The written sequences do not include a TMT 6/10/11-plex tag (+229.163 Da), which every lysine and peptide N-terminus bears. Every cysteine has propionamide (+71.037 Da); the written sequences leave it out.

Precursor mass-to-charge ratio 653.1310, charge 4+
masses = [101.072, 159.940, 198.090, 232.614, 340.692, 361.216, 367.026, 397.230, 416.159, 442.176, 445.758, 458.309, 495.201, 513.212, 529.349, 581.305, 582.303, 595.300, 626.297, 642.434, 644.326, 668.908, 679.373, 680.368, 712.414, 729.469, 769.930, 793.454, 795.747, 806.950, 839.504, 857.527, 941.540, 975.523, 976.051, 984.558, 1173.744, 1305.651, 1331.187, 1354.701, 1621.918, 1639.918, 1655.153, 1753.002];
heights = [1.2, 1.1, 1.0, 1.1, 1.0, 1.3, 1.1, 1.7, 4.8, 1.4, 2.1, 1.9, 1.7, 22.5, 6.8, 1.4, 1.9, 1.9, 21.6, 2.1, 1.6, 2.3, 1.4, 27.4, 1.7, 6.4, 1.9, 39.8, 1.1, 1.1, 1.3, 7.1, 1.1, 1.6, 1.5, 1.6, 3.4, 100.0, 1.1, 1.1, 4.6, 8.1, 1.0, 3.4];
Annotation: {"1639.92": "b10", "857.53": "y8", "529.35": "y5", "729.47": "y7", "1621.92": "b10-H2O", "1753.00": "b11", "1173.74": "b6", "668.91": "b7^2+", "642.43": "y6", "769.93": "b9^2+", "458.31": "y4", "984.56": "b13^2+", "839.50": "y8-H2O", "101.07": "Q immonium"}
Ranking:
1. QYKPVVYSN[+0.9840]TIQSLAAIVR, 0.95
Monoisotopic mass: 2608.4994 Da
Precursor mass error: -1.7 ppm
Share of listed intensity explained: 17%
From protein: Guanine nucleotide-binding protein G(o) subunit alpha (Gnao1, P18872)
Location: 68-86
Measured neutral mass: 2608.495 Da

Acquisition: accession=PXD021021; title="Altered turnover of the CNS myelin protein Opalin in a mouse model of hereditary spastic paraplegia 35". Origin (species): Mus musculus. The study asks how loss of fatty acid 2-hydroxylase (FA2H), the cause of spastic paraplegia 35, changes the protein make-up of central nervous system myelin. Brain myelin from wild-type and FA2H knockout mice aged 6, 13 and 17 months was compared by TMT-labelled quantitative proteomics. Conditions of this sample: material: brain myelin; mixed conditions: wild type and FA2H knockout at 6, 13 and 17 months. Proteins were subjected to digestion with trypsin. The instrument used was LTQ Orbitrap Velos. The software merged each recognised isotope cluster into one peak at charge 1.